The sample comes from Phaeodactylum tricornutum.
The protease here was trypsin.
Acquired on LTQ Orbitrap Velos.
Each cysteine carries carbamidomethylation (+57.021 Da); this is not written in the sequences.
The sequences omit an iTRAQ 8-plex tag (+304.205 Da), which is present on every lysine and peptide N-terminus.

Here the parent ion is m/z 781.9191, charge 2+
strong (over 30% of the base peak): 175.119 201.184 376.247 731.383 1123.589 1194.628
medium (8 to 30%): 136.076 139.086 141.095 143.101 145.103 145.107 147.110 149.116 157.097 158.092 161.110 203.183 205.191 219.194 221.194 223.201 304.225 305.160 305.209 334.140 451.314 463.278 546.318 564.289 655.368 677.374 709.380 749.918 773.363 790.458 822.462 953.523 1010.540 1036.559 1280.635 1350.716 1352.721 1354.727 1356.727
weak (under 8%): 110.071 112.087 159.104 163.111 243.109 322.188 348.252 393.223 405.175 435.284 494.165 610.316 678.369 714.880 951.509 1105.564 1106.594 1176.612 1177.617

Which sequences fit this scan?
ASM[Oxidation]YLLGNAFR [99%]

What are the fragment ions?
ion	m/z
y1	175.12
y10-CH4SO	1123.59
b1	376.25
Imm-Y	136.08
y5	564.29
y8	953.52
precursor-CH4SO++	749.92
y9-CH4SO	1036.56
y6	677.37
b4-CH4SO	709.38
y7	790.46
b5-CH4SO	822.46
y2-NH3	305.16
b2	463.28
b3-CH4SO	546.32
y1-NH3	158.09
y2	322.19
a2	435.28
int. GNA	243.11
Imm-R-NH3	112.09
b3	610.32
y3	393.22
a1	348.25

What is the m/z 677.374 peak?
The signal at m/z 677.374 corresponds to y6, namely the last 6 residues (LGNAFR), charge 1+.

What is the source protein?
Uncharacterized protein (PHATRDRAFT_38175, B7G554), residues 297 to 307.

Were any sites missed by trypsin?
Count: 0.